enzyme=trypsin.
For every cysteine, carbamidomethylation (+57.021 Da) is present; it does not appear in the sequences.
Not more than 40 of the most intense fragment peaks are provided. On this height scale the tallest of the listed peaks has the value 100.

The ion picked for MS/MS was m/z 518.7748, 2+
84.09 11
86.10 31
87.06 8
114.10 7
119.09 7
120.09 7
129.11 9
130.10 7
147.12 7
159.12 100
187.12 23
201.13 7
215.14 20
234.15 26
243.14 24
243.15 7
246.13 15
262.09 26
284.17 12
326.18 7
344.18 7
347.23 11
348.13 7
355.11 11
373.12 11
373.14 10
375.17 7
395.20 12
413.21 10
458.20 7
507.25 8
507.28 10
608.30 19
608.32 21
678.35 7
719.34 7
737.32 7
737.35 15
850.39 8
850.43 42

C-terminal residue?
Residue: lysine (K).

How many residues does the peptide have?
A total of 9 residues.

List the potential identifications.
#1 SVLETCISK - 0.99

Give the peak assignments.
850.43 (y7); 608.30 (y5); 737.35 (y6); 347.23 (y3); 507.25 (y4); 719.34 (y6-H2O)

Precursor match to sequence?
Compared with the calculated m/z (518.7708), the error amounts to +7.7 ppm.

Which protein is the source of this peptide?
Chaperone protein DnaJ (dnaJ, O25890, Helicobacter pylori), residues 355 to 363.

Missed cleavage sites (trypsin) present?
There are none.

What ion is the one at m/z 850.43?
The peak at m/z 850.43 comes from y7, that is, the last 7 residues (LETCISK), charge 1+.